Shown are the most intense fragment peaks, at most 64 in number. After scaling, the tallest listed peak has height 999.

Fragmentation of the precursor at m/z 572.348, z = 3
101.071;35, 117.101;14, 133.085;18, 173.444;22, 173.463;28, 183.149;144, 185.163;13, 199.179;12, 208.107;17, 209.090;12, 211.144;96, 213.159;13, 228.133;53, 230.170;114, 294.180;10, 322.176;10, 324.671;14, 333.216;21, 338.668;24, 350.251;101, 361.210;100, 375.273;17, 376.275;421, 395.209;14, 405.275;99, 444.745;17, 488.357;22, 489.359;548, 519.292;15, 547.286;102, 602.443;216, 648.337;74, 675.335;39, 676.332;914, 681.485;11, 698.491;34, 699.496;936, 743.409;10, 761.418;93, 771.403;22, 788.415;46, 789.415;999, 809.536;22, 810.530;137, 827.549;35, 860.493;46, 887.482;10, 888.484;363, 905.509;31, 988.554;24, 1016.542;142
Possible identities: {"(+229.16)-MWELVQPLLK(+229.16)": "99%"}
Elemental formula: C76[13C]8H137N15[15N]2O18S; Theoretical neutral mass: 1714.0257 Da; Intensity explained: 91%; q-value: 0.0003; Protein match: Nucleic acid-binding, OB-fold-like protein (F24G16.250, Q9M1X8); Protein positions: 232-241; Protein's organism: Arabidopsis thaliana; Neutral mass: 1714.022 Da; Residues whose order the peaks leave open: none
Ion assignments: 101.071 -> Imm-Q, 183.149 -> internal-PL-CO, 185.163 -> internal-LV-CO, 211.144 -> internal-PL, 213.159 -> internal-LV, 228.133 -> internal-VQ, 230.170 -> intact tag, 333.216 -> a1, 350.251 -> y4²⁺, 361.210 -> b1, 376.275 -> y1, 489.359 -> y2, 519.292 -> a2, 547.286 -> b2, 602.443 -> y3, 648.337 -> a3, 676.332 -> b3, 681.485 -> y4-H2O, 699.496 -> y4, 761.418 -> a4, 771.403 -> b4-H2O, 789.415 -> b4, 810.530 -> y5-NH3, 827.549 -> y5, 860.493 -> a5, 888.484 -> b5, 1016.542 -> b6

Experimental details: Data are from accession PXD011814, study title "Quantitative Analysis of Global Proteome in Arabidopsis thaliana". Biological source: Arabidopsis thaliana. Recorded for this sample: material: seedling. Enzymatic digestion was performed using trypsin. These are HCD spectra acquired on Q Exactive.